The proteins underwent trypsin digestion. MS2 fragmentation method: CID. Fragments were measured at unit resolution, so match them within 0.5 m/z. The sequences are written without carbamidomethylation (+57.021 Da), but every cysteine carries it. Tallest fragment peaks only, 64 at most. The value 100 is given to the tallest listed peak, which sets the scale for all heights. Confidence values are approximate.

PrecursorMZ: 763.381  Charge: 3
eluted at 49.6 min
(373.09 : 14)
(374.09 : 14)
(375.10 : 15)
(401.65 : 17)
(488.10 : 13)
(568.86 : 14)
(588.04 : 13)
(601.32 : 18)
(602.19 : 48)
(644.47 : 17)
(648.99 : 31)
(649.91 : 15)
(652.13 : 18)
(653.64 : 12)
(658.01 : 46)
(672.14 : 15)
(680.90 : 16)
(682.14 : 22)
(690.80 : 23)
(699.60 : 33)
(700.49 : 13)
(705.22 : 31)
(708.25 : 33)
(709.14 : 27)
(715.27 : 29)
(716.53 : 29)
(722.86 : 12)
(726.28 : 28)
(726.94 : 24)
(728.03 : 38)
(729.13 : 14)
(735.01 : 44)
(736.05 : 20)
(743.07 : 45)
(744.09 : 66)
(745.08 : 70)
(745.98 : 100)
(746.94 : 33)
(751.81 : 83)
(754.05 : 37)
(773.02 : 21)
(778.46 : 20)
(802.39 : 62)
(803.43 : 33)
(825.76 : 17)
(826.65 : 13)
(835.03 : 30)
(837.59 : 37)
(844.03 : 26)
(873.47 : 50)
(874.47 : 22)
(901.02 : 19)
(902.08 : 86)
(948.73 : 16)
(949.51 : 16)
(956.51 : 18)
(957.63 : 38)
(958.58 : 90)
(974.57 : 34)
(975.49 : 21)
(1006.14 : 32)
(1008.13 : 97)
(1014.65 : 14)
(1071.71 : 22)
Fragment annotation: 375.10 -> y3, 488.10 -> y4 or y9^2, 601.32 -> b11^2, 602.19 -> y5 or y11^2, 658.01 -> b12^2, 708.25 -> b13^2, 715.27 -> y6, 722.86 -> y13^2, 726.28 -> b7-NH3, 744.09 -> b14^2, 778.46 -> b15-H2O^2, 802.39 -> y7, 803.43 -> y7 isotope, 835.03 -> b16-H2O^2, 844.03 -> b16^2, 873.47 -> y8, 874.47 -> y8 isotope, 901.02 -> b17^2, 956.51 -> y9-H2O, 957.63 -> b18^2, 958.58 -> b9, 974.57 -> y9, 975.49 -> y9 isotope, 1006.14 -> y19^2, 1014.65 -> b19^2, 1071.71 -> b20^2
Best hit: YNAGLSHTNQDLTASLNLNNK
Match probability: 99%
Mods: none | Molecular formula: C96H154N30O35 | Calculated monoisotopic mass: 2287.1193 Da | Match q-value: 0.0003 | Observed mass: 2287.121 Da | Order taken from the database: Y1-N2, A3-T8, Q10-D11